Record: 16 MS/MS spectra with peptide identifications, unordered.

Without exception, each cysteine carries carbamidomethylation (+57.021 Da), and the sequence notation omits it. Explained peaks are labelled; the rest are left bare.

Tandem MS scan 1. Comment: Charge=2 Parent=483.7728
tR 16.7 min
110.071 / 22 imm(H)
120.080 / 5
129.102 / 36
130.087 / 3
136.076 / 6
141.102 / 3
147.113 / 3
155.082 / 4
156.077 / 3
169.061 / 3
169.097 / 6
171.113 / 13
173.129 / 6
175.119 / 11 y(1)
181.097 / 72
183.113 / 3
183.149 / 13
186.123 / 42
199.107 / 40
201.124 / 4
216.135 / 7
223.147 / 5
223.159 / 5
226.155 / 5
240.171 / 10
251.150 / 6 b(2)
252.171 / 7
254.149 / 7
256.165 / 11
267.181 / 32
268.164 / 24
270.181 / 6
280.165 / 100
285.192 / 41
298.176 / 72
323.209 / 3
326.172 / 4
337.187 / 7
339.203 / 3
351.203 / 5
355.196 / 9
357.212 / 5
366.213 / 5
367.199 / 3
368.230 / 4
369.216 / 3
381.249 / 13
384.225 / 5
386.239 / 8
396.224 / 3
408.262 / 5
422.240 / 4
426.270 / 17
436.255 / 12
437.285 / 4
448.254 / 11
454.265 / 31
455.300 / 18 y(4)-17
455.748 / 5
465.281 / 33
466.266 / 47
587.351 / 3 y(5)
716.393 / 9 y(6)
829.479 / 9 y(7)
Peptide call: HIEDIIAR, 90%
Calculated monoisotopic mass: 965.5294 Da
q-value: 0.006
Order taken from the database: D4-A7

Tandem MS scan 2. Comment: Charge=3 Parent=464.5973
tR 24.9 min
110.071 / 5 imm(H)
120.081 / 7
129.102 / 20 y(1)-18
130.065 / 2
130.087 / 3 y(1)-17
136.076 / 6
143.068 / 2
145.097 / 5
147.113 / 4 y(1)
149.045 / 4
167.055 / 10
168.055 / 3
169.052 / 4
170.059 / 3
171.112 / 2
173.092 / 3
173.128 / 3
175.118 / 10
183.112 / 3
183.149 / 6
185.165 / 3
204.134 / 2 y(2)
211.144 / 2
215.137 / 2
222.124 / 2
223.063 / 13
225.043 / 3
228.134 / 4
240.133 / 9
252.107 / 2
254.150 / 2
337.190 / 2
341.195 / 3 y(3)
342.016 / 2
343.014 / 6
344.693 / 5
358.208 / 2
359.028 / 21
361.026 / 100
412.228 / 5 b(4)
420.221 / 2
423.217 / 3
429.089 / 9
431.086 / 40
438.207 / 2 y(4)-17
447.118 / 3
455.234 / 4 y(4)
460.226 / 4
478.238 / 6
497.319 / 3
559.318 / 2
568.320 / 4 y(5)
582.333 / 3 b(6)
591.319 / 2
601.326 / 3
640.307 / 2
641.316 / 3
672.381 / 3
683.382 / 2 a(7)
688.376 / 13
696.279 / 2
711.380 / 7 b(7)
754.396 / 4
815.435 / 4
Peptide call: GRPTIGEILNHGK, 90%
Calculated monoisotopic mass: 1390.7681 Da
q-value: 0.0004
Order taken from the database: G1-T4, I5-G6

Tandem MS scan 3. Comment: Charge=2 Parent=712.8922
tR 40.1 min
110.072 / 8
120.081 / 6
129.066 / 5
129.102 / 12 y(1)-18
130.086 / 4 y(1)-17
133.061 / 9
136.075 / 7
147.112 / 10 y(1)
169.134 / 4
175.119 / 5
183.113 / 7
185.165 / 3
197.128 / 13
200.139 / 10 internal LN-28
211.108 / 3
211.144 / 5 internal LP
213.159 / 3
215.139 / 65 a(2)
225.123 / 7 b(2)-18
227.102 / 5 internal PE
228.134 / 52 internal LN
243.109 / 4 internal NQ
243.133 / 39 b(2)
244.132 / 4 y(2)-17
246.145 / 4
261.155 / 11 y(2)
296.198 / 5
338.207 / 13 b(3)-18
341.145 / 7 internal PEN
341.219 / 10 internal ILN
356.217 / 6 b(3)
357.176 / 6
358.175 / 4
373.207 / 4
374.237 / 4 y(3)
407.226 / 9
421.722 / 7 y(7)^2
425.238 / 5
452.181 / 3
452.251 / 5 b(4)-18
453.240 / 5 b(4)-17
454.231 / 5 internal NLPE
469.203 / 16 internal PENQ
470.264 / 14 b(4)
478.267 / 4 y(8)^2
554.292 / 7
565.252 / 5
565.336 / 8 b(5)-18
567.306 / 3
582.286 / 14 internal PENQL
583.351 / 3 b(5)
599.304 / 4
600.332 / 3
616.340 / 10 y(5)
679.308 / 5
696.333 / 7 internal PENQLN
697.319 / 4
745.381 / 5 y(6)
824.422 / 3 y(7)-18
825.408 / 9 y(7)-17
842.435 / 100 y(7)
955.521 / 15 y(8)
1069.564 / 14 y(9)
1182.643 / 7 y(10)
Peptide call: EILNLPENQLNK, 99%
Calculated monoisotopic mass: 1423.7671 Da
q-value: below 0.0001
Order taken from the database: E1-I2, N8-Q9

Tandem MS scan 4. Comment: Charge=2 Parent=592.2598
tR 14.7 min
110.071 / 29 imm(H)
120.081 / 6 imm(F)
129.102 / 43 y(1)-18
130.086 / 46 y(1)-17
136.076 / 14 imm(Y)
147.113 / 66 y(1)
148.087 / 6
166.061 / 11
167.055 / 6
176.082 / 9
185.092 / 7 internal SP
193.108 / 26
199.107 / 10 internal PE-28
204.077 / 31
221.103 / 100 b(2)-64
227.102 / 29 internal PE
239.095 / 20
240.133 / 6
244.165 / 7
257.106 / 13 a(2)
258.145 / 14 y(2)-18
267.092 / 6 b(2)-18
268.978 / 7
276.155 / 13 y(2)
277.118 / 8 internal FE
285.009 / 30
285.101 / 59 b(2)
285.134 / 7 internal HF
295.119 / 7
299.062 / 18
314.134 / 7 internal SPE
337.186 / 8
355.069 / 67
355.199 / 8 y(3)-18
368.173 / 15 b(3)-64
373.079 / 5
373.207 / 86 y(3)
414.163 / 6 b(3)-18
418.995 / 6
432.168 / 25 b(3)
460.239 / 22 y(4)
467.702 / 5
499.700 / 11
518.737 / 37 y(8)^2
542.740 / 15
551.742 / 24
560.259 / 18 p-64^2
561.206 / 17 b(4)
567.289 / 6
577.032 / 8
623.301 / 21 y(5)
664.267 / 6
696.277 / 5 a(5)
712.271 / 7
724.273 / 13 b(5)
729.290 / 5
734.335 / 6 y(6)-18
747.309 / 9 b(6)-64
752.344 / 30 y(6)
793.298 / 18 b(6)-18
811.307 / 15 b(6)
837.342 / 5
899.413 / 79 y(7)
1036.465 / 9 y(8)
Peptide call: M(ox)HFEYSPEK, 99%
Calculated monoisotopic mass: 1182.5016 Da
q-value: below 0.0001
Order taken from the database: none

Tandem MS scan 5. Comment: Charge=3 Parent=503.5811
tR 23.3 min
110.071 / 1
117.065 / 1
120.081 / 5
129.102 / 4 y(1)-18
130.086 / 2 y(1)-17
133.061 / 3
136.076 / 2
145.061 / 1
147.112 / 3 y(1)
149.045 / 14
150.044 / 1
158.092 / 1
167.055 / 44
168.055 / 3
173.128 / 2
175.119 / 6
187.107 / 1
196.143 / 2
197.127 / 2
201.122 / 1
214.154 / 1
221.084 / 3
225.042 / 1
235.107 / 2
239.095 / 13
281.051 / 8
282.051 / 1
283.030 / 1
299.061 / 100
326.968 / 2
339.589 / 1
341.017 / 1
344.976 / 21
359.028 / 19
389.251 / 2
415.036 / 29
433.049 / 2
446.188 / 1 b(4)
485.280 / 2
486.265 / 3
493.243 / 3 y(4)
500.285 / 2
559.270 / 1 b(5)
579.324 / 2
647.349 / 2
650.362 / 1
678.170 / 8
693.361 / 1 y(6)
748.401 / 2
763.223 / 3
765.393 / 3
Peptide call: SDKDLEQSINMTK, 90%
Calculated monoisotopic mass: 1507.7188 Da
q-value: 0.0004
Order taken from the database: S1-D4, E6-Q7, S8-I9, N10-T12

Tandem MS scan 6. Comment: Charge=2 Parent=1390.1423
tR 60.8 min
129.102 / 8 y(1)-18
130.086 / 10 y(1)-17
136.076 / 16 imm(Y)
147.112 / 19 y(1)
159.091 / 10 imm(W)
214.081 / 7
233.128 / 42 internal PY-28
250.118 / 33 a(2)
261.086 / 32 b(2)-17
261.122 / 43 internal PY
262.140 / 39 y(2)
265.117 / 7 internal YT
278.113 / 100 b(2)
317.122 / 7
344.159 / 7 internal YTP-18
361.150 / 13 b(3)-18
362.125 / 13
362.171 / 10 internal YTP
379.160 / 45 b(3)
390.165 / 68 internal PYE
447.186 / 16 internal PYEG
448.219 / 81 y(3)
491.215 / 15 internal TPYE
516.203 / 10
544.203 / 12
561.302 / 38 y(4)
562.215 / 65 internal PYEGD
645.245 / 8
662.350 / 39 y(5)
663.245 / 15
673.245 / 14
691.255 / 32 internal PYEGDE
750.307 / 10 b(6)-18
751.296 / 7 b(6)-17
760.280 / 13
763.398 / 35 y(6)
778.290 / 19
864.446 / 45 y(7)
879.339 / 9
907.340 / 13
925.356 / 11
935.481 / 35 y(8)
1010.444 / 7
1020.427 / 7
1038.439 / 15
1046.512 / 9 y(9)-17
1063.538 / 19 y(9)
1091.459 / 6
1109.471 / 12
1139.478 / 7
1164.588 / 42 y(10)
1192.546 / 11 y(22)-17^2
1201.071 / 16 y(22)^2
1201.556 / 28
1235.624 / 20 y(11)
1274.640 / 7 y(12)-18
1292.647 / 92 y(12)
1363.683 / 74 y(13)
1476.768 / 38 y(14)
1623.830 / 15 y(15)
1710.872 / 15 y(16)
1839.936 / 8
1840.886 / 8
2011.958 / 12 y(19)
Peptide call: NYTPYEGDESFLAGATQATTTLWDK, 99%
Calculated monoisotopic mass: 2778.2661 Da
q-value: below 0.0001
Order taken from the database: N1-Y2, P4-E6, G7-E9

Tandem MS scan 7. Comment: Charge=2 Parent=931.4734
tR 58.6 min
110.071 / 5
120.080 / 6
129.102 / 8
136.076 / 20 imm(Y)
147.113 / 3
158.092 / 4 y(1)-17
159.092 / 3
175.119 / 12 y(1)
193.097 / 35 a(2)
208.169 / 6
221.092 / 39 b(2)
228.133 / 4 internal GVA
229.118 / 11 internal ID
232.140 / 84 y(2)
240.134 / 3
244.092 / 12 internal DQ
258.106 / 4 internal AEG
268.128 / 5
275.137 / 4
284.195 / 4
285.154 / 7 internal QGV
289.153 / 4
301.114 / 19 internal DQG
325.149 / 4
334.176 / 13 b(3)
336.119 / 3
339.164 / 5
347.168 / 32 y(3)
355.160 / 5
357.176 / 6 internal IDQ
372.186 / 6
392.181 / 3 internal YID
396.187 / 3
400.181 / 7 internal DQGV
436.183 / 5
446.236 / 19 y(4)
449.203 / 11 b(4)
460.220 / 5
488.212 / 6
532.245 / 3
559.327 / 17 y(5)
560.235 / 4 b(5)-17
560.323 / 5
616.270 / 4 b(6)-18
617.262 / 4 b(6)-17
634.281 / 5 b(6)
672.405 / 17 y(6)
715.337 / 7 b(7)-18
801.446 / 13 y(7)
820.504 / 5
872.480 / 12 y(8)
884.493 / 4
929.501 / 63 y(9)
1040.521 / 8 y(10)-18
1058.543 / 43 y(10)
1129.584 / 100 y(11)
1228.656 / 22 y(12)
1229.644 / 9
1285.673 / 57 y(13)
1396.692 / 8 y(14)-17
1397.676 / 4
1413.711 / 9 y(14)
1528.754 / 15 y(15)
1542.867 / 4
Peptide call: GYIDQGVAEGAELLVDGR, 99%
Calculated monoisotopic mass: 1860.9218 Da
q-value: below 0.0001
Order taken from the database: G1-Y2

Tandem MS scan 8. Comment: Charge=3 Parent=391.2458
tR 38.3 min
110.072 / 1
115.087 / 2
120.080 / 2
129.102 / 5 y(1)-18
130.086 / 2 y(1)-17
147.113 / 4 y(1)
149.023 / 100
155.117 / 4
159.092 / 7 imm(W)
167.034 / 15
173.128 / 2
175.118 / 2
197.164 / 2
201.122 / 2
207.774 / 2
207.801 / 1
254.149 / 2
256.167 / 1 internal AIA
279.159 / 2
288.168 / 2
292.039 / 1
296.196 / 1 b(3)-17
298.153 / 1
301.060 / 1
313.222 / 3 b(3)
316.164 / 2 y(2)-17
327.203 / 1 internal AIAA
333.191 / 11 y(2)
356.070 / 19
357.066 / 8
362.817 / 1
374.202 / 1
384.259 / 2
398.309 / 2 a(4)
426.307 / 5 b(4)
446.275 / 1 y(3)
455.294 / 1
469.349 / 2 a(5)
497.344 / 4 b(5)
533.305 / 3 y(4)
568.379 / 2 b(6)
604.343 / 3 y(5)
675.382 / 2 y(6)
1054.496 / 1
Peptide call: KLAIAAASIWK, 99%
Calculated monoisotopic mass: 1170.7125 Da
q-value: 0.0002
Order taken from the database: K1-A3

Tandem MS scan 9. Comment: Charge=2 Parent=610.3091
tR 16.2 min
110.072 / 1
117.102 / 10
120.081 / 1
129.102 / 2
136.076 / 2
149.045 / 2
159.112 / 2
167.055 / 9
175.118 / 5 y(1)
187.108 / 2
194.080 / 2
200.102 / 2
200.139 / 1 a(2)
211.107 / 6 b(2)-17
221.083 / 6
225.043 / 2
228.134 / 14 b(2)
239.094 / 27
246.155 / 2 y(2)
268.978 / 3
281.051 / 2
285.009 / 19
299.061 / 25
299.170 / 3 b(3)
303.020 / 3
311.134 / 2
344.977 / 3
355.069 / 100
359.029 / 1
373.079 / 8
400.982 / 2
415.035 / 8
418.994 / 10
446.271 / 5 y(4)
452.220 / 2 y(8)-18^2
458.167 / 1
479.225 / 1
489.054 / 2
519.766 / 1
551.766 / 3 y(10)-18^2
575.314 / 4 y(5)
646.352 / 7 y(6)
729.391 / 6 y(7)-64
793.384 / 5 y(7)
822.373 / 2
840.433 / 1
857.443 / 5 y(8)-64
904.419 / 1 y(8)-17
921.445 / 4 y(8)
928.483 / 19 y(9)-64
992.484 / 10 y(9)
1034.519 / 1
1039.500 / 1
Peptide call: VQAQM(ox)AESLAR, 99%
Calculated monoisotopic mass: 1218.6027 Da
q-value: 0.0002
Order taken from the database: V1-Q2, S8-L9

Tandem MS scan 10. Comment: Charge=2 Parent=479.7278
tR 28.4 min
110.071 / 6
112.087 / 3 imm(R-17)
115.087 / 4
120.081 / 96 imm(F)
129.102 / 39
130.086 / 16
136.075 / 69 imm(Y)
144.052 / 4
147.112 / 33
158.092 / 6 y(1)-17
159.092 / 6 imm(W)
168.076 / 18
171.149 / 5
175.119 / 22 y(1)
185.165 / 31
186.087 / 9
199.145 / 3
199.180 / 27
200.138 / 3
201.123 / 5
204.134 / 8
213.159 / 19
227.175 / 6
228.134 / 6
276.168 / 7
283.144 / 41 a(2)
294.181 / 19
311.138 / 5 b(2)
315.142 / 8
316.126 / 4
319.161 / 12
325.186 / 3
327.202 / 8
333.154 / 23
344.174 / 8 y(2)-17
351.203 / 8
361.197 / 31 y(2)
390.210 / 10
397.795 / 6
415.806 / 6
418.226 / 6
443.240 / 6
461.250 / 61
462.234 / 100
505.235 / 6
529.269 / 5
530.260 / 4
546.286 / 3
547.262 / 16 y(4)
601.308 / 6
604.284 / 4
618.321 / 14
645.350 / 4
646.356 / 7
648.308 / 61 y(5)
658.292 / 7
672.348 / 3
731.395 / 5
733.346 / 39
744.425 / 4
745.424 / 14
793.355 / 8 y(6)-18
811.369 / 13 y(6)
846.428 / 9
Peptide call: FYTGEWR, 98%
Calculated monoisotopic mass: 957.4345 Da
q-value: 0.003
Order taken from the database: G4-E5

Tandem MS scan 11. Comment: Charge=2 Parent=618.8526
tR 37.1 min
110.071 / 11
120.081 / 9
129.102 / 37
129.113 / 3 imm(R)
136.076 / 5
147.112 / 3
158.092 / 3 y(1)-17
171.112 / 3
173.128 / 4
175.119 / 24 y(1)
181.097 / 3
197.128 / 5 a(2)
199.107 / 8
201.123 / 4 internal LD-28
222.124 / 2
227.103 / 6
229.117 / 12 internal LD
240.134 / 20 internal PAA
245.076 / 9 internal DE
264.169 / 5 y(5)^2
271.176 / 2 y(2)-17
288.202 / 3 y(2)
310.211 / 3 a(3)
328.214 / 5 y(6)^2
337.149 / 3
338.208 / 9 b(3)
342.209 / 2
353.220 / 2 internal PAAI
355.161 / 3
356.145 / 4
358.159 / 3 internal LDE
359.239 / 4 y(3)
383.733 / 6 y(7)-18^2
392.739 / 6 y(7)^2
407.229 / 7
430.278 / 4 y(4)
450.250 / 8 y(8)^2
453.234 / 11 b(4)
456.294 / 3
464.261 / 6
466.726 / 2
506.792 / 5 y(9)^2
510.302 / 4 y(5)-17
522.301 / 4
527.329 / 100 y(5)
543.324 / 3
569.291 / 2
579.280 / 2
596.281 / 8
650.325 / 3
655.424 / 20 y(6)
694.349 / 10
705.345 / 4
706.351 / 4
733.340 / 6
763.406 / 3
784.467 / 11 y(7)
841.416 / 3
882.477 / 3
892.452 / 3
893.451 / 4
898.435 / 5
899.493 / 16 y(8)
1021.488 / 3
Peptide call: (pyro)-QLLDEKPAAIR, 99%
Calculated monoisotopic mass: 1235.6874 Da
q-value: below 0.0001
Order taken from the database: Q1-L2

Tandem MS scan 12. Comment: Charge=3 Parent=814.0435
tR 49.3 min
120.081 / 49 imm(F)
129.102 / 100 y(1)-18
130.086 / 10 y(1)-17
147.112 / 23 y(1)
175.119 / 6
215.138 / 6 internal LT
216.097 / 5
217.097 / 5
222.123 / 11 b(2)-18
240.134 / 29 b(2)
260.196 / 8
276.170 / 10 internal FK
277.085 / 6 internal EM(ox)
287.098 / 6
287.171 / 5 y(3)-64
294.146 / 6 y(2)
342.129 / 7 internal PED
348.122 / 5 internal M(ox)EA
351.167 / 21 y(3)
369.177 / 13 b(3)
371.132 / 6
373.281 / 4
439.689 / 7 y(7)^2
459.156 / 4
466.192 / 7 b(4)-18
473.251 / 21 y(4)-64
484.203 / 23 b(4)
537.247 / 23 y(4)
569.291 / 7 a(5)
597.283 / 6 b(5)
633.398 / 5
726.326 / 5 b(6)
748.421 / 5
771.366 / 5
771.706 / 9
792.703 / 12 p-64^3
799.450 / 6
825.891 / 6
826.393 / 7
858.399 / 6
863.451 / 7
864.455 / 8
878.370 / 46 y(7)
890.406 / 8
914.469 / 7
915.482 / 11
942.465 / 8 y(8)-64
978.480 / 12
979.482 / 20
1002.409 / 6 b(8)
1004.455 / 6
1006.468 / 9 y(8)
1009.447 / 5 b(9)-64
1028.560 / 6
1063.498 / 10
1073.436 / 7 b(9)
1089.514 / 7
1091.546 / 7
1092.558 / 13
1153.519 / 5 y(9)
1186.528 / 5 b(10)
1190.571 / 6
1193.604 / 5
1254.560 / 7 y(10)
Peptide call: (pyro)-QKEDLEM(ox)EALTFKPEDWGM(ox)K, 99%
Calculated monoisotopic mass: 2439.0974 Da
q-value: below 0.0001
Order taken from the database: Q1-K2, M7-E8, P14-D16

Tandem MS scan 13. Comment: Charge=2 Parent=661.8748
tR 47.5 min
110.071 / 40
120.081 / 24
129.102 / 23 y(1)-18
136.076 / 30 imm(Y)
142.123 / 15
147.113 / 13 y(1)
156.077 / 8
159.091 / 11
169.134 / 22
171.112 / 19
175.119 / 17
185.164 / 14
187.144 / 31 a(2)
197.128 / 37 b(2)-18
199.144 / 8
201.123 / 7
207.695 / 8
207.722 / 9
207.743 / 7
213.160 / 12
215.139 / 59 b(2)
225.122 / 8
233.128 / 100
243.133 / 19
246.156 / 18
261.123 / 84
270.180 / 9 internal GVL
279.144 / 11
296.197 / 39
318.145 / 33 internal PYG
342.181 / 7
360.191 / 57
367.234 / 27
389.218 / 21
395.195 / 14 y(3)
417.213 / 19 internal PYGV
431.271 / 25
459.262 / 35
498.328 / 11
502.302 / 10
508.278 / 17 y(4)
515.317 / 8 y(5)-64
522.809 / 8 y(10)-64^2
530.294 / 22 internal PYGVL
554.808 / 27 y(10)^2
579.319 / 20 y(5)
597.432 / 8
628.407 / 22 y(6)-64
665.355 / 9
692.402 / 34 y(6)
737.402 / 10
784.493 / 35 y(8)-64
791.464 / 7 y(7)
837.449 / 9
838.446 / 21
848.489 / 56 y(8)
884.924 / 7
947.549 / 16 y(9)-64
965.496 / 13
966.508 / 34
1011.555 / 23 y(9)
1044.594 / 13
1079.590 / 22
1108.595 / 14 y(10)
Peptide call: LTPYGVLALM(ox)TK, 99%
Calculated monoisotopic mass: 1321.7316 Da
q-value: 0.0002
Order taken from the database: L1-T2, M10-T11

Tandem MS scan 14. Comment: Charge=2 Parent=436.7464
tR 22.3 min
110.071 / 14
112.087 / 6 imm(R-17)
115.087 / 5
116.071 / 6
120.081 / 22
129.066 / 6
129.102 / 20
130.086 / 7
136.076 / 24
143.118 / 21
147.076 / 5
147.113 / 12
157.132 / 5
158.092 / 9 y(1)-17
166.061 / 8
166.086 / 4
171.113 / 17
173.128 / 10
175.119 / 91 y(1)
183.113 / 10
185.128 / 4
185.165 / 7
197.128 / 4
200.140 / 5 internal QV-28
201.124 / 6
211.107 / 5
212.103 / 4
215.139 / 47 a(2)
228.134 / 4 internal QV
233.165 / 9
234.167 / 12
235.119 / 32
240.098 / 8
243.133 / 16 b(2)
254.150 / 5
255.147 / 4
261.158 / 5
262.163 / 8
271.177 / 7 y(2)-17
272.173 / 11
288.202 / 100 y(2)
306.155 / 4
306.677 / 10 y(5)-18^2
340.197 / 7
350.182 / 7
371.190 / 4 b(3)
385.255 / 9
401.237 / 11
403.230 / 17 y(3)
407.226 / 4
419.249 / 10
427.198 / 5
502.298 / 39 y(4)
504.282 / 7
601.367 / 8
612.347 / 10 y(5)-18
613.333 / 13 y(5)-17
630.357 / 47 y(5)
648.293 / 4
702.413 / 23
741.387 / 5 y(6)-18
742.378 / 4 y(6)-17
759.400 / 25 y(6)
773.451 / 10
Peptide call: LEQVDLR, 99%
Calculated monoisotopic mass: 871.4763 Da
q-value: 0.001
Order taken from the database: none

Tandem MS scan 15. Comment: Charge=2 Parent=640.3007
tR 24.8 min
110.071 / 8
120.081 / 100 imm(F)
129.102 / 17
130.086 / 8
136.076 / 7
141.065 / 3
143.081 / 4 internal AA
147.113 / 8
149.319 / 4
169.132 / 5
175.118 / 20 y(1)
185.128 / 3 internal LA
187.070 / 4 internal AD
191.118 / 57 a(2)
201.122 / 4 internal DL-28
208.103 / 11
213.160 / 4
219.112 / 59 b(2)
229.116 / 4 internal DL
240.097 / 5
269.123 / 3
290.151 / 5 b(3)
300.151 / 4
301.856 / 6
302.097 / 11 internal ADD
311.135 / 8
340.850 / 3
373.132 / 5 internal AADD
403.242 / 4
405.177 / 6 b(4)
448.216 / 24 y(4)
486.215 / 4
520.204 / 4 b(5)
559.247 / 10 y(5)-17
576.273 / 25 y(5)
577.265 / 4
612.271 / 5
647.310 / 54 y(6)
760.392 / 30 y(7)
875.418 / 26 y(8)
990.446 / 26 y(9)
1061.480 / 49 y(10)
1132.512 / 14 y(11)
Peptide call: FAADDLAQGSER, 99%
Calculated monoisotopic mass: 1278.5840 Da
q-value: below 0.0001
Order taken from the database: G9-E11

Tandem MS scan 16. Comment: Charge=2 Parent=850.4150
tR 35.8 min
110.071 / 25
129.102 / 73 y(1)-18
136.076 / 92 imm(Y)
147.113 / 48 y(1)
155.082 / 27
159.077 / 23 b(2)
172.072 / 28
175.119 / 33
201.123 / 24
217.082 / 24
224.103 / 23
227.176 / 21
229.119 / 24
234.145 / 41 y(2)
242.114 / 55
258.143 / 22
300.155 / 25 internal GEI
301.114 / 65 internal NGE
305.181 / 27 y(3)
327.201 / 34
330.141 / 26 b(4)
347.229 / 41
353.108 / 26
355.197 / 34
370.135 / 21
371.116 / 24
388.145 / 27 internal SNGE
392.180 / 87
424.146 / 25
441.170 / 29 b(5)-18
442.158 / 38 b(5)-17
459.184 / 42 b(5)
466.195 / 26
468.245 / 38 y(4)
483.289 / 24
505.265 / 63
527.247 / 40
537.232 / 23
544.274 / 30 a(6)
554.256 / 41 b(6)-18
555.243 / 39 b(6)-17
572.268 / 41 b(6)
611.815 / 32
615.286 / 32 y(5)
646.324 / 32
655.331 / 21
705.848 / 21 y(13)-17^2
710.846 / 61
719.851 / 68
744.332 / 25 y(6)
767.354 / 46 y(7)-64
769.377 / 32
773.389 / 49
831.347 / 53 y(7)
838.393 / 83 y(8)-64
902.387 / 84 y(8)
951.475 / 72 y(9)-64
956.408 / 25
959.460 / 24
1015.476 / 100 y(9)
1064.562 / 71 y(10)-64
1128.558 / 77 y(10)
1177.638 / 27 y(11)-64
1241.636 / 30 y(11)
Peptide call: ASNGEIILASEM(ox)YASK, 99%
Calculated monoisotopic mass: 1698.8135 Da
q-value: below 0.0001
Order taken from the database: A1-S2, N3-G4

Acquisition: Proteins were proteolysed with trypsin. How were the spectra acquired? On Q Exactive, using HCD.